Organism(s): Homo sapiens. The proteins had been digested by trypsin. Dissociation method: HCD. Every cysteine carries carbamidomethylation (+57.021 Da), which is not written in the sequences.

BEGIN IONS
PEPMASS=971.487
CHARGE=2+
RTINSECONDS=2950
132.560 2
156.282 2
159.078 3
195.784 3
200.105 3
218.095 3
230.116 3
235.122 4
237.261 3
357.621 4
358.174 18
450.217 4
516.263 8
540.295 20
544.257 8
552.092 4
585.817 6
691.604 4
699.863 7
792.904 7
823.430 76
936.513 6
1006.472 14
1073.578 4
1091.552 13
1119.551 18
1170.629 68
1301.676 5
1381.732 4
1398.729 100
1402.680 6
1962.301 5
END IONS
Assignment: SAAQWPMPHIPWPGPNR
Probability: 99%
Mods: none; Formula: C90H128N26O21S; Calculated monoisotopic mass: 1940.9468 Da; Explained intensity: 91%; Cleavages seen: 10 of 16; Protein: Protein mab-21-like 2 (MAB21L2, Q9Y586); Protein positions: 183-199; Species: Homo sapiens; Observed mass: 1940.959 Da; Order not fixed by the main ion series: S1-A2, P11-W12, P13-R17
Ion assignments:
| m/z | ion |
|---|---|
| 1398.729 | y12 |
| 823.430 | y7 |
| 1170.629 | y10 |
| 540.295 | y5 |
| 358.174 | b4 |
| 1119.551 | b10 |
| 1006.472 | b9 |
| 1091.552 | a10 |
| 544.257 | b5 |
| 516.263 | a5 |
| 699.863 | y12++ |
| 792.904 | y13++ |
| 936.513 | y8 |
| 585.817 | y10++ |
| 1402.680 | b12 |
| 1301.676 | y11 |
| 1073.578 | y9 |
| 235.122 | internal PH |
| 159.078 | b2 |
| 200.105 | internal AQ |
| 230.116 | b3 |